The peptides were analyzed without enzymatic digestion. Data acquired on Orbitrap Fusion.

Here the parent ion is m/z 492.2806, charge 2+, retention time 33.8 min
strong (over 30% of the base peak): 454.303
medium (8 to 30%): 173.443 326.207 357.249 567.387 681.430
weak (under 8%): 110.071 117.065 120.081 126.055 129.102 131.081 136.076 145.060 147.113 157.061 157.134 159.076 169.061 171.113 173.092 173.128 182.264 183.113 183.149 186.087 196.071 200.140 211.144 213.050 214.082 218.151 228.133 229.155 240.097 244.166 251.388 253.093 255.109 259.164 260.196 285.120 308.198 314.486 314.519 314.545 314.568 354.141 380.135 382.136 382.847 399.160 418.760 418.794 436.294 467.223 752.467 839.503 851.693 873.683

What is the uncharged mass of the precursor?
Take the m/z, subtract 1.00728, multiply what remains by 2, and you get 982.547 Da.

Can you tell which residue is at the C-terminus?
Lysine, symbol K.

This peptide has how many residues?
The peptide has 10 residues.

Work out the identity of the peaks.
117.065 = a_2, 129.102 = y_1-H2O, 131.081 = int SA-CO, 145.060 = b_2, 147.113 = y_1, 159.076 = int SA, 183.149 = int IP-CO, 186.087 = int AN, 200.140 = int NI-CO, 211.144 = int IP, 214.082 = b_3-H2O, 228.133 = int NI, 260.196 = y_2, 285.120 = b_4-H2O, 308.198 = int IPP, 357.249 = y_3, 399.160 = b_5-H2O, 436.294 = y_4-H2O, 454.303 = y_4, 567.387 = y_5, 681.430 = y_6, 752.467 = y_7, 839.503 = y_8

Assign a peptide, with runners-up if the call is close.
GSSANIPPLK - very high, 99%

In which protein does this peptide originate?
Clustered mitochondria protein homolog (CLUH, O75153), residues 1215 to 1224.